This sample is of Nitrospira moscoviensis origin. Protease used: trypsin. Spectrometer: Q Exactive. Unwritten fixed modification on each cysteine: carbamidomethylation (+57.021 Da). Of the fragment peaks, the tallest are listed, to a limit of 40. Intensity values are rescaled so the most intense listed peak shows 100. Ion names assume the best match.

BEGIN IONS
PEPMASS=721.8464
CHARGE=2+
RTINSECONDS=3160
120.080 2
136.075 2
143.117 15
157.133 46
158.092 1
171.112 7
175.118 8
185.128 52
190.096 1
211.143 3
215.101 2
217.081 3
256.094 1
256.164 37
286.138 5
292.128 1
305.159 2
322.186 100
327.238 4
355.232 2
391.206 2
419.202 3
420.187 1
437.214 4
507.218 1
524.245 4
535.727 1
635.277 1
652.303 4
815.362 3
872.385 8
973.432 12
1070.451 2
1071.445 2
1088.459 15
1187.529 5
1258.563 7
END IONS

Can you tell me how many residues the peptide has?
Its length is 13 residues.

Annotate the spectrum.
175.118 is y1 | 322.186 is y2 | 437.214 is y3 | 524.245 is y4 | 652.303 is y5 | 815.362 is y6 | 872.385 is y7 | 973.432 is y8 | 1088.459 is y9 | 1187.529 is y10 | 1258.563 is y11 | 185.128 is b2 | 256.164 is b3 | 355.232 is b4 | 158.092 is y1-17 | 305.159 is y2-17 | 419.202 is y3-18 | 420.187 is y3-17 | 507.218 is y4-17 | 635.277 is y5-17 | 1070.451 is y9-18 | 535.727 is y9-18^2 | 157.133 is a2 | 327.238 is a4 | 143.117 is internal AV-28 | 171.112 is internal AV | 215.101 is internal VD | 217.081 is internal DT | 286.138 is internal AVD | 292.128 is internal YQ | 120.080 is immonium F | 136.075 is immonium Y | 1071.445 is y9-18 iso1

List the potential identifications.
AIAVDTGYQSN[Deamidated]FR (0.99)

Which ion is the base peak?
Identity of m/z 322.186: y2 - the last 2 residues (FR), charge 1+.

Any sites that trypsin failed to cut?
Zero missed sites.

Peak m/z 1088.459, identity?
Ion y9 is the peak at m/z 1088.459: the last 9 residues (DTGYQSNFR), charge 1+.

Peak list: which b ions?
b2, b3 and b4.